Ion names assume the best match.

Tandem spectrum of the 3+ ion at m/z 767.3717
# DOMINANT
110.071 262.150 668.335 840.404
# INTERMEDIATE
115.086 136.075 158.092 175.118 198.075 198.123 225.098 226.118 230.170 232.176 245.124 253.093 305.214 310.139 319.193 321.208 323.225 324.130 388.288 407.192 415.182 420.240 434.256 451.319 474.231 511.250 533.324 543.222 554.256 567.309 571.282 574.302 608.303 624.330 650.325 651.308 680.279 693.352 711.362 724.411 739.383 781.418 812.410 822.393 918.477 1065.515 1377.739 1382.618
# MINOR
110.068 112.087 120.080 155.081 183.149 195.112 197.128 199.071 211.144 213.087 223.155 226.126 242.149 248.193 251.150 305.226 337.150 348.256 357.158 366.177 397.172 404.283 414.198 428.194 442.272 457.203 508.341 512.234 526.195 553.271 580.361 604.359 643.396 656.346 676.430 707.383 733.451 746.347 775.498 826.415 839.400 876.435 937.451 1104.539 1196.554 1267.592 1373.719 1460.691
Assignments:
* 110.07 = imm. H
* 112.09 = imm. R-NH3
* 120.08 = imm. F
* 158.09 = y_1-NH3
* 175.12 = y_1
* 183.15 = int. LP-CO
* 195.11 = int. PP
* 198.12 = int. PQ-CO
* 211.14 = int. LP
* 213.09 = int. PD
* 223.16 = int. HL-CO
* 225.10 = int. DH-CO
* 226.12 = int. PQ
* 245.12 = y_2-NH3
* 251.15 = int. HL
* 253.09 = int. DH
* 262.15 = y_2
* 305.21 = intact tag
* 310.14 = int. PPD
* 324.13 = int. ADH
* 357.16 = int. PQM
* 366.18 = int. DHL
* 397.17 = int. PPDS
* 407.19 = int. PPPD
* 420.24 = b_1
* 428.19 = int. PQMA
* 457.20 = y_4-NH3
* 474.23 = y_4
* 543.22 = int. PQMAD
* 553.27 = y_5-H2O
* 554.26 = y_5-NH3
* 567.31 = b_2
* 571.28 = y_5
* 624.33 = b_3
* 650.33 = y_6-H2O
* 651.31 = y_6-NH3
* 668.34 = y_6
* 680.28 = int. PQMADH
* 693.35 = b_4-H2O
* 711.36 = b_4
* 781.42 = y_7
* 812.41 = a_5
* 822.39 = b_5-H2O
* 840.40 = b_5
* 918.48 = y_8
* 937.45 = b_6
* 1065.52 = b_7
* 1104.54 = y_10
* 1196.55 = b_8
* 1267.59 = b_9
* 1382.62 = b_10
* 1460.69 = y_13
Candidate sequences:
  [+304.2071]-DFGSEPQMADHLPPPDSR | 99%
Calculated monoisotopic mass: 2299.0864 Da
Mass error: +3.0 ppm
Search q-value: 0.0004
Source protein: YLP motif-containing protein 1 (Ylpm1, Q9R0I7)
Species: Mus musculus
Order not shown by the fragments: P15-D16

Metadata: In terms of species, the sample is from Mus musculus. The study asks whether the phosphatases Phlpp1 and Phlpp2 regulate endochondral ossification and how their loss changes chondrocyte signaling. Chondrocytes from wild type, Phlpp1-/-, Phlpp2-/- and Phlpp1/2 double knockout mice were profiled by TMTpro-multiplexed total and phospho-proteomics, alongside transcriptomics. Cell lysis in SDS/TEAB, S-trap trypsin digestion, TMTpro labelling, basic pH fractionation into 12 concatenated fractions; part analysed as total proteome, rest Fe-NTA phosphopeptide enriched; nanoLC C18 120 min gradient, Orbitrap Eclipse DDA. Conditions of this sample: material: chondrocytes; extract: total protein (unenriched); fraction: 01. The proteins had been digested by trypsin.